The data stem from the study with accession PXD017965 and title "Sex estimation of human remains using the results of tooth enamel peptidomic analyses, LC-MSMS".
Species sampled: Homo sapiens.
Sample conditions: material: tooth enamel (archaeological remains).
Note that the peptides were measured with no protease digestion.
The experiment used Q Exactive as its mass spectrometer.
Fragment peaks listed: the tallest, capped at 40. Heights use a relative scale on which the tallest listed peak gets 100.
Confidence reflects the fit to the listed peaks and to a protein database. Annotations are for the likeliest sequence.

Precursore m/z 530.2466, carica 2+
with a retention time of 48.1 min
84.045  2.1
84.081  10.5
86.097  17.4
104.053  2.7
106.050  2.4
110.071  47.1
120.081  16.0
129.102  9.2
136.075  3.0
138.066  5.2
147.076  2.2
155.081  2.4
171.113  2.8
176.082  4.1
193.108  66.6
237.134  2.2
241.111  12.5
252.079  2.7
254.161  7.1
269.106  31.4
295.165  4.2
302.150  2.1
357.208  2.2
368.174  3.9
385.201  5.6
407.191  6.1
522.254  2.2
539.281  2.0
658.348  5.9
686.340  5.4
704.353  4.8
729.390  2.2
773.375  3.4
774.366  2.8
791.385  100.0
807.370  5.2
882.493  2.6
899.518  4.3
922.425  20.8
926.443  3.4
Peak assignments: 106.05 [y1 +S], 407.19 [y4 +PGF], 791.39 [y7 +PRM], 922.43 [y8 +M], 269.11 [b2 +HM], 522.25 [b4 +PR], 807.37 [b7 +MPG], 773.38 [y7-H2O], 774.37 [y7-NH3], 241.11 [a2], 155.08 [int PG], 254.16 [int PR], 302.15 [int PGF], 385.20 [int MPR], 686.34 [int PRMPGF], 104.05 [immonium M], 110.07 [immonium H], 120.08 [immonium F]
Candidates, best first:
1) HMPRMPGFS: secure, 99%
Error: -0.3 ppm | Intensity explained: 63% | Backbone bonds with an ion: 6 of 8 | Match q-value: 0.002 | Protein match: Enamelin (ENAM, Q9NRM1) | Order not fixed by the main ion series: P3-R4, P6-G7